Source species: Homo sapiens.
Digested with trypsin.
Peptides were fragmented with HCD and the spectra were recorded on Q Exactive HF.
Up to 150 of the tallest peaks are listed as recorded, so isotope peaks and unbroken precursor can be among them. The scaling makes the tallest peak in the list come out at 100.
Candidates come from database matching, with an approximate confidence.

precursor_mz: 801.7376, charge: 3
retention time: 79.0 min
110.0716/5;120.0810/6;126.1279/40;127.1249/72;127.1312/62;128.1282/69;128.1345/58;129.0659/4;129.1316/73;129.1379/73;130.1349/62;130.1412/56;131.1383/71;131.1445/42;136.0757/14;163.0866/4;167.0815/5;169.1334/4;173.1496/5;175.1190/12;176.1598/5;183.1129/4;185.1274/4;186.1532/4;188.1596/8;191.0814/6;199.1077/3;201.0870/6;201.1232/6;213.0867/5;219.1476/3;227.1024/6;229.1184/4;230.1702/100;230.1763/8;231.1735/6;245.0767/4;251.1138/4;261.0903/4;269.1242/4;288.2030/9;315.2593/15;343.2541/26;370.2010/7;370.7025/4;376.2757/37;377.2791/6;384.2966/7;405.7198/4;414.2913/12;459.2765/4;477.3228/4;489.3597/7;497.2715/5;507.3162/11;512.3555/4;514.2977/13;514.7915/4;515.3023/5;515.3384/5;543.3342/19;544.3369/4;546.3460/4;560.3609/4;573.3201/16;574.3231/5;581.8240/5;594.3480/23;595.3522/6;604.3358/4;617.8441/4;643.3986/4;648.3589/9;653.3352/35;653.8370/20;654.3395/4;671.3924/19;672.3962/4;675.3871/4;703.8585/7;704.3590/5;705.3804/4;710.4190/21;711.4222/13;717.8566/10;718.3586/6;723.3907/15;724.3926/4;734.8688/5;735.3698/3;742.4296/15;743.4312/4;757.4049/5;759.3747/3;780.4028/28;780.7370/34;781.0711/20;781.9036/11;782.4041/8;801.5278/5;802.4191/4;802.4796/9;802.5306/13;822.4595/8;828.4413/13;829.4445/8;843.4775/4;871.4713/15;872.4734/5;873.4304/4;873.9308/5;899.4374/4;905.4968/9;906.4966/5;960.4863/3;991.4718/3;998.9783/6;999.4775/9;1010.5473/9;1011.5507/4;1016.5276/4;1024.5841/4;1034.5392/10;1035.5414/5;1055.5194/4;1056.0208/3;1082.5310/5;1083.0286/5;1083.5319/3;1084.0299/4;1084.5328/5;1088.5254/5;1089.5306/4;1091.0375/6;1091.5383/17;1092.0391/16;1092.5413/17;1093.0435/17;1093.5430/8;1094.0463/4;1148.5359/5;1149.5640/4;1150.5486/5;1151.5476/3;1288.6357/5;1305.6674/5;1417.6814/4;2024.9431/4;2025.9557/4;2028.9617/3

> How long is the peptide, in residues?
Number of residues: 16.

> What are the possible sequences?
* [TMT6plex]-LAEQAERYDEM[Oxidation]VESMK[TMT6plex] (prob. 0.99)

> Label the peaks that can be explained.
126.1279: reporter ion
127.1249: reporter ion
127.1312: reporter ion
128.1282: reporter ion
128.1345: reporter ion
129.1316: reporter ion
129.1379: reporter ion
130.1349: reporter ion
130.1412: reporter ion
131.1383: reporter ion
131.1445: reporter ion
136.0757: immonium Y
230.1702: cleaved tag
231.1735: cleaved tag iso1
315.2593: a1
343.2541: b1
376.2757: y1
377.2791: y1 iso1
414.2913: b2
507.3162: y2
515.3384: a3
543.3342: b3
544.3369: b3 iso1
594.3480: y3
595.3522: y3 iso1
643.3986: a4
653.3352: b9^2
653.8370: b9^2 iso1
654.3395: b9^2 iso2
671.3924: b4
672.3962: b4 iso1
705.3804: y4-18
717.8566: b10^2
718.3586: b10^2 iso1
723.3907: y4
724.3926: y4 iso1
742.4296: b5
743.4312: b5 iso1
780.4028: p-64^3
780.7370: p-64^3 iso1
781.0711: p-64^3 iso2
822.4595: y5
843.4775: a6
871.4713: b6
872.4734: b6 iso1
905.4968: y6-64
906.4966: y6-64 iso1
1010.5473: b7-17
1011.5507: b7-17 iso1
1034.5392: y7-64
1035.5414: y7-64 iso1
1149.5640: y8-64
1288.6357: b9-17
1305.6674: b9
1417.6814: b10-17

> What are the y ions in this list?
y1, y2, y3, y4 and y5.

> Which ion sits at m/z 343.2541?
The peak at m/z 343.2541 comes from b1, that is, the first residue (L), charge 1+.

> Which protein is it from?
14-3-3 protein epsilon (YWHAE, P62258), residues 13 to 28.